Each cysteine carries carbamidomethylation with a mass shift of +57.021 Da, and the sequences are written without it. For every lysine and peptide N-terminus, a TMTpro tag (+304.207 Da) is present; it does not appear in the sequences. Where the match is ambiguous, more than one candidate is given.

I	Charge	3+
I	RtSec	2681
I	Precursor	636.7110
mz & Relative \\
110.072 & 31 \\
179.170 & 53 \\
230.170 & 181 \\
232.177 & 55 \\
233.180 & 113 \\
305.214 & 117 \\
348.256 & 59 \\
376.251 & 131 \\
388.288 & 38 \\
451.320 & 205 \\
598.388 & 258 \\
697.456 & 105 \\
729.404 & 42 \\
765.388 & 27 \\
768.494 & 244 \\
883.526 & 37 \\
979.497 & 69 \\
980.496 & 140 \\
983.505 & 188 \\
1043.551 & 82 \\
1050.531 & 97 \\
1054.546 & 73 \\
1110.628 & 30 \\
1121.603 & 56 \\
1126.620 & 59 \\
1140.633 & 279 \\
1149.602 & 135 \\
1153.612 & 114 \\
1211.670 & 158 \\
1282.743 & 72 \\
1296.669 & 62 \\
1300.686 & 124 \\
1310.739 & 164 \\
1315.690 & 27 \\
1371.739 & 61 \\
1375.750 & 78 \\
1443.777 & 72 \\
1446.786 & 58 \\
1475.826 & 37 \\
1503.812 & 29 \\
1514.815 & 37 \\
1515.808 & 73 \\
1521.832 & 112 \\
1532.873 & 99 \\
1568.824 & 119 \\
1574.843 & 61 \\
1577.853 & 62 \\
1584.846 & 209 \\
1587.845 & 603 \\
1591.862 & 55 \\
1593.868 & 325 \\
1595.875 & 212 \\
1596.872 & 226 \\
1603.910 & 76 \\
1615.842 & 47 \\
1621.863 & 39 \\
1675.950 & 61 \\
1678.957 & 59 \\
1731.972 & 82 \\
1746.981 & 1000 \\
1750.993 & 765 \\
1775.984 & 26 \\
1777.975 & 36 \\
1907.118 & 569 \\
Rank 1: CQKGEVFK
Assignment confidence: 90%
Next best: none close
Chemical formula: C67[13C]21H145N15[15N]6O22S
Mass error: -0.5 ppm
Share of listed intensity explained: 13%
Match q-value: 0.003
Taxon: Rattus norvegicus
Observed mass: 1907.111 Da
Explained peaks:
- 305.214: whole tag
- 451.320: y_1+
- 598.388: y_2+
- 697.456: y_3+
- 729.404: b_7++
- 883.526: y_5+
- 1211.670: b_5+
- 1282.743: a_6+
- 1310.739: b_6+

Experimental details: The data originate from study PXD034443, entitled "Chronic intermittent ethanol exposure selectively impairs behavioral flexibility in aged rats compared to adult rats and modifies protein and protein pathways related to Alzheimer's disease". organism=Rattus norvegicus. Sample details: material: hippocampus; time: aged (70 weeks old at start); tmt mix: ethanol gavage and water gavage rats; fraction: 13. The peptides result from digestion with trypsin. Mass spectrometer: Q Exactive HF.